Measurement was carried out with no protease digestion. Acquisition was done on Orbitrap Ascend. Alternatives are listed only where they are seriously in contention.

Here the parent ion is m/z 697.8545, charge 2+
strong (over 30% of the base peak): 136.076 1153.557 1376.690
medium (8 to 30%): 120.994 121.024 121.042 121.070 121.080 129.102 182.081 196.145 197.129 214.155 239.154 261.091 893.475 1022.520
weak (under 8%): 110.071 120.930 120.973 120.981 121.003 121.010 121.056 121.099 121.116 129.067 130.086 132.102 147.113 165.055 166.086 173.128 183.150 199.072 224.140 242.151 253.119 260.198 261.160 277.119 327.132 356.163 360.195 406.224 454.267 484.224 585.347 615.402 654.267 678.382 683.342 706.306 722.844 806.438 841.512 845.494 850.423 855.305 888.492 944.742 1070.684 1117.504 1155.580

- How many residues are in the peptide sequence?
  Residue count: 12.

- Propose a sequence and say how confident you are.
  QIMESQAEAFLK (prob. 0.99)

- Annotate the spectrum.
  y1 = 147.113; y2 = 260.198; y6 = 678.382; y7 = 806.438; y8 = 893.475; y9 = 1022.520; y10 = 1153.557; b2 = 242.151; y1-H2O = 129.102; y1-NH3 = 130.086; b2-H2O = 224.140; b3-NH3 = 356.163; b4-H2O = 484.224; b10-H2O = 1117.504; a2 = 214.155

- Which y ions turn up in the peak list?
  y1, y2, y6, y7, y8, y9 and y10.

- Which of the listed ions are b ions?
  b2.

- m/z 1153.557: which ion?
  The annotation at m/z 1153.557 is y10, which stands for the last 10 residues (MESQAEAFLK), charge 1+.

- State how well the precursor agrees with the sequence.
  Referenced to the computed m/z of 697.8529, the error is +2.4 ppm.